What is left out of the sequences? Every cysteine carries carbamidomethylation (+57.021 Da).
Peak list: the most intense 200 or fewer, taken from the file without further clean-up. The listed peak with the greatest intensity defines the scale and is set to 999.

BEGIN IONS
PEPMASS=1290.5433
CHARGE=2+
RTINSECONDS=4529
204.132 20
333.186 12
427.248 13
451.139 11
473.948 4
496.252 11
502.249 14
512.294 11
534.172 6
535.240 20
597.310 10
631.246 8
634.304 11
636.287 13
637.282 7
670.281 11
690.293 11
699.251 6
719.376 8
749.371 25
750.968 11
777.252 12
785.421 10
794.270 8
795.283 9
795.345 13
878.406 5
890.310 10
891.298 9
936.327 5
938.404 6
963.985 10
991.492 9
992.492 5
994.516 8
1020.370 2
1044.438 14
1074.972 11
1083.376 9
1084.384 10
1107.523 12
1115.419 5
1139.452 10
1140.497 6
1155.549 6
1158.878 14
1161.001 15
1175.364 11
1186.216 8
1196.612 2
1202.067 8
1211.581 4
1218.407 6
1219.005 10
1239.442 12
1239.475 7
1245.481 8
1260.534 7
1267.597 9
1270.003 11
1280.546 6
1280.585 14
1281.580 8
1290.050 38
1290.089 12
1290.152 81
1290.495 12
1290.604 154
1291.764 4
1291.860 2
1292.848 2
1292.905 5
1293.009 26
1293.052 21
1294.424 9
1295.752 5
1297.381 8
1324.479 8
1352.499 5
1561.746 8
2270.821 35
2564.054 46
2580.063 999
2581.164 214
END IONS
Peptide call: GDMTM[+15.9949]QNCQGVMGYLELTESDGK
Confidence in the match: speculative
Alternatives: GDM[+15.9949]TMQNCQGVMGYLELTESDGK, speculative
Interpreted peaks for the leading candidate: 204.132 is y(2); 534.172 is b(5)-H2O; 535.240 is y(5); 636.287 is y(6); 749.371 is y(7); 777.252 is b(7)-NH3; 794.270 is b(7); 878.406 is y(8); 890.310 is b(8)-CH4SO; 991.492 is y(9); 992.492 is y(9) 13C; 1211.581 is y(11); 1352.499 is b(12)-NH3; 2580.063 is p

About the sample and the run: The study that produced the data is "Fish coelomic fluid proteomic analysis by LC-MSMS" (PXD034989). The proteins were cleaved with trypsin. Mass spectrometer: timsTOF Pro.